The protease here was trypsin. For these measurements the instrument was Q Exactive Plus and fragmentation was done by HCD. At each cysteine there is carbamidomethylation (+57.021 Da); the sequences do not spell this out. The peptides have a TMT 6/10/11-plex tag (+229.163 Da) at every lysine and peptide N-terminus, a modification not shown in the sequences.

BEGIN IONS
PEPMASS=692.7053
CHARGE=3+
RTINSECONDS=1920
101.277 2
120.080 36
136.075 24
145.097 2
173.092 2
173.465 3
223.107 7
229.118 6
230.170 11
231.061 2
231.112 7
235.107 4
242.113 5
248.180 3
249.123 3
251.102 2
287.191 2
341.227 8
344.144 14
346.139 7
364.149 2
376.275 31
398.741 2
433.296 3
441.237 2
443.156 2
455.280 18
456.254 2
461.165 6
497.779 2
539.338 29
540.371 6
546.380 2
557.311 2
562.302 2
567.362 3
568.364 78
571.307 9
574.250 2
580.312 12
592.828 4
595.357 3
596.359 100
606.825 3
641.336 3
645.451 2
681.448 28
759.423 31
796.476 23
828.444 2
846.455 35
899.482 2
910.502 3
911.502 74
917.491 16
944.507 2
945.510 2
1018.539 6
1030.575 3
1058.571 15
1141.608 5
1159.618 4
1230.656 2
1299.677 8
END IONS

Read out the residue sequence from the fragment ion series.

The precursor sits at m/z 692.7053 with charge 3+, so the neutral mass is 2075.094 Da.

The y-ion series, read from the C-terminus, with a start of 19.018 (water plus a proton):
y1 376.275: +357.257 = K(+229.16)
y2 539.338: +163.063 = Y
y3 596.359: +57.021 = G
y4 759.423: +163.064 = Y
y5 846.455: +87.032 = S
y6 917.491: +71.036 = A
y7 1018.539: +101.048 = T
Whole peptide (MH+) minus the last y ion: 1057.56 = an open gap

We read the b series from the N-terminus, starting from a proton (1.007):
b1 287.191: +286.184 = G with the terminal +229.16
b3 455.280: +168.089 = a mass that would fit A + P
b4 568.364: +113.084 = L/I
b5 681.448: +113.084 = L/I
b6 796.476: +115.028 = D
b7 911.502: +115.026 = D
b8 1058.571: +147.069 = F
b9 1159.618: +101.047 = T
b10 1230.656: +71.038 = A

The steps fix G<168.089>LLDDFTASYGYK, where a mass stands for residues that they leave open. L stands for leucine or isoleucine, which have the same mass.

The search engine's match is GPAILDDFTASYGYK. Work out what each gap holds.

168.089: PA, 168.090 by calculation
Calculated mass 2075.098 Da; observed 2075.094 Da.

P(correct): 99%
What each peak is: 120.080 is imm F, 136.075 is imm Y, 145.097 is int(TA-CO), 173.092 is int(TA), 223.107 is int(SY-CO), 229.118 is int(LD), 230.170 is whole tag, 231.061 is int(DD), 231.112 is int(FT-H2O), 249.123 is int(FT), 251.102 is int(SY), 287.191 is b1+, 344.144 is int(LDD), 346.139 is int(DFT-H2O), 364.149 is int(DFT), 376.275 is y1+, 455.280 is b3+, 539.338 is y2+, 540.371 is a4+, 568.364 is b4+, 596.359 is y3+, 681.448 is b5+, 759.423 is y4+, 796.476 is b6+, 828.444 is y5-H2O+, 846.455 is y5+, 899.482 is y6-H2O+, 911.502 is b7+, 917.491 is y6+, 1018.539 is y7+, 1030.575 is a8+, 1058.571 is b8+, 1141.608 is b9-H2O+, 1159.618 is b9+, 1230.656 is b10+, 1299.677 is b11-H2O+